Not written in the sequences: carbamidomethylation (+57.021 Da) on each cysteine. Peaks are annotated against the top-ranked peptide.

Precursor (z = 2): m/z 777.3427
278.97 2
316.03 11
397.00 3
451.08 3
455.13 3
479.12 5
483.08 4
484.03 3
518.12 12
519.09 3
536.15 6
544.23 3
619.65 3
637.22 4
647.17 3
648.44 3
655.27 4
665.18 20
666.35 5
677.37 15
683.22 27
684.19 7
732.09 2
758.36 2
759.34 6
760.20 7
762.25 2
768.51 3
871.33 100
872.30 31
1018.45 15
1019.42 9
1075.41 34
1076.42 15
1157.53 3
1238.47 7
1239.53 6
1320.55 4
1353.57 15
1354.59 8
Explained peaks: {"397.00": "y3 +YSK", "544.23": "y4 +F", "871.33": "y7 +PDD", "1018.45": "y8 +F", "1075.41": "y9 +G", "1238.47": "y10 +Y", "619.65": "y10²⁺", "1353.57": "y11 +D", "677.37": "y11²⁺", "316.03": "b3 +SID", "479.12": "b4 +Y", "536.15": "b5 +G", "683.22": "b6 +F", "1157.53": "b10", "1320.55": "b11 +Y", "518.12": "b5-H2O", "665.18": "b6-H2O", "762.25": "b7-H2O", "451.08": "a4", "655.27": "a6", "768.51": "prec-H2O²⁺", "519.09": "b5-H2O+i", "666.35": "b6-H2O+i", "684.19": "b6+i", "872.30": "y7+i", "1019.42": "y8+i", "1076.42": "y9+i", "1239.53": "y10+i", "1354.59": "y11+i"}
Sequence: SIDYGFPDDFYSK
Probability: 99%
Modified residues: none; Chemical formula: C73H96N14O24; Calculated mass: 1552.6722 Da; Explained intensity: 90%; Bond coverage: 8 of 12; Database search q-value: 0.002

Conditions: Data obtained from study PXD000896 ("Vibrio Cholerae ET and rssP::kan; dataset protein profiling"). Sample species: Vibrio cholerae. Conditions of this sample: strain: N16961 (El Tor O1); material: culture supernatant; genotype: rssP::kan (rhombosortase VC1981 insertion mutant); medium: LB broth; fraction: gel segment 10. Proteolysis: trypsin. Mass spectrometer used: LTQ Orbitrap Velos. Fragment tolerance: 0.5 m/z.